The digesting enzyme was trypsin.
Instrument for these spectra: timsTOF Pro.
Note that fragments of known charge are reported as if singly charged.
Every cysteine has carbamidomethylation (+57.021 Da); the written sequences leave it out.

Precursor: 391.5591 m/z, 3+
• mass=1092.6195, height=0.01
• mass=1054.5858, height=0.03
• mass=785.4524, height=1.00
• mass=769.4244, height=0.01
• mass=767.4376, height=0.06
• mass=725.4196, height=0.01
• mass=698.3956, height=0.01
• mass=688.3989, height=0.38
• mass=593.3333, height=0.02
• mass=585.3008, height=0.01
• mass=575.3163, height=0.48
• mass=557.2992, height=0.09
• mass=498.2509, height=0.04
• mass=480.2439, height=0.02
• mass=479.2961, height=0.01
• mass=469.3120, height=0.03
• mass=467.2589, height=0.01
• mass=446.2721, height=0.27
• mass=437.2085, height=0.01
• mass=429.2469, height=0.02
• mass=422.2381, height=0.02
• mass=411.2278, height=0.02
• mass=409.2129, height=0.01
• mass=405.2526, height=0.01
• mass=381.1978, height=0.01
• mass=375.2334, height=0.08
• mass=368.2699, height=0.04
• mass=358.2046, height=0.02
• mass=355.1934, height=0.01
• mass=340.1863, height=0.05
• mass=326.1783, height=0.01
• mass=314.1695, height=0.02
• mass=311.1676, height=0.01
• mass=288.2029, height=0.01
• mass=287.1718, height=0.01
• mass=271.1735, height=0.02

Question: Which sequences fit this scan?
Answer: TTGKPIEASIR (99%)

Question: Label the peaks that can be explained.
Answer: y2-NH3+ = 271.1735, int(TGK) = 287.1718, y2+ = 288.2029, int(IEA) = 314.1695, int(PIE) = 340.1863, b7-H2O++ = 355.1934, y3-NH3+ = 358.2046, y3+ = 375.2334, y4-NH3+ = 429.2469, y4+ = 446.2721, b5-H2O+ = 467.2589, y5-H2O+ = 557.2992, y5+ = 575.3163, y6+ = 688.3989, y7-H2O+ = 767.4376, y7+ = 785.4524, y10-NH3+ = 1054.5858

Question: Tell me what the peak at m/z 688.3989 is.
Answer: The ion at m/z 688.3989 is y6+, corresponding to the last 6 residues (IEASIR), charge 1+.